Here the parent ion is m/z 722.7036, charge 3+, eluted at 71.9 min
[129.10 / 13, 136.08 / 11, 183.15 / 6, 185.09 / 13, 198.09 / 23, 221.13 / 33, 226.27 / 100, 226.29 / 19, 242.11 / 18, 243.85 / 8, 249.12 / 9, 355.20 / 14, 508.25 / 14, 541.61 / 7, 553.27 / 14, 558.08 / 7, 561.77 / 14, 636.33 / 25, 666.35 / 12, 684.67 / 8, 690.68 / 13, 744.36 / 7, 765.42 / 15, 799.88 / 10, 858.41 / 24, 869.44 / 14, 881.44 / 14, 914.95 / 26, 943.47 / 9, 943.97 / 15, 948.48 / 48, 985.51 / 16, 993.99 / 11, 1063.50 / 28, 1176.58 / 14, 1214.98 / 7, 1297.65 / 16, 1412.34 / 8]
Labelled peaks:
mz,ion
553.27,y4
666.35,y5 +L
765.42,y6 +V
985.51,y8 +GY
1297.65,y11 +PSQ
249.12,b2 +TF
869.44,b8
221.13,a2
508.25,int. PTTHA
136.08,Y immonium
Likeliest peptide: TFPTTHAIPSQGYVLYSQR
Est. probability: 0.90
Modifications: none
Elemental formula: C99H148N26O29
Theoretical neutral mass: 2165.0906 Da
Error: -0.7 ppm
Bond coverage: 6 of 18
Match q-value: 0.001
Observed mass: 2165.089 Da

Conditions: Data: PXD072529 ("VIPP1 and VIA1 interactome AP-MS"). Organisms in this study: Synechocystis sp. PCC 6803 and Chlamydomonas reinhardtii. The sample was digested using trypsin. Note that fragmentation was by HCD.